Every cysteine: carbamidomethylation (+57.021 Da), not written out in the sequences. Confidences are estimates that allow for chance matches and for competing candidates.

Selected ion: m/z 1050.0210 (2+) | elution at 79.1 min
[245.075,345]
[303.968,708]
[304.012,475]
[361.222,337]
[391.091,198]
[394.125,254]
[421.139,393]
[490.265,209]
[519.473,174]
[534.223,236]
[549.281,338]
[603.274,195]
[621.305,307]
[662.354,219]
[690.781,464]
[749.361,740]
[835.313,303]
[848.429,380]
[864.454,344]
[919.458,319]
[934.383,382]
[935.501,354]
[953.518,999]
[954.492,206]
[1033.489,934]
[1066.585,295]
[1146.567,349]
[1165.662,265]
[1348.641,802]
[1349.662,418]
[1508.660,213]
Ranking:
1) DSAM[Oxidation]IDDAVVIPSHQVTTLA, probability 0.90
Molecular formula: C89H147N23O33S
Precursor mass error: +1.1 ppm
Bond coverage: 5 of 19
Source protein: Ankyrin 2 (ANK2, A0AAA9T728)
Location: 953-972
Organism: Bos taurus
Measured neutral mass: 2098.027 Da
Peptide ends: one end was not made by the enzyme
Interpreted peaks:
421.139	b4
934.383	b9
935.501	y9-H2O
549.281	int. PSHQV
835.313	b8
1066.585	y10
1165.662	y11
534.223	b5

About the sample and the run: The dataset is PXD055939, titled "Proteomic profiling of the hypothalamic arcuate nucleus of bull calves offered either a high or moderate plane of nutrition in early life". Species of origin: Bos taurus. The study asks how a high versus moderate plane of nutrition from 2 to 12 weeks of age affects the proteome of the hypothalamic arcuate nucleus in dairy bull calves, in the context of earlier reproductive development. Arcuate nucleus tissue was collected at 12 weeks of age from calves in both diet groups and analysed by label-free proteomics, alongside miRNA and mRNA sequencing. Recorded for this sample: material: hypothalamic arcuate nucleus. The digest was prepared with trypsin. The instrument was Q Exactive HF, and the fragmentation method was HCD.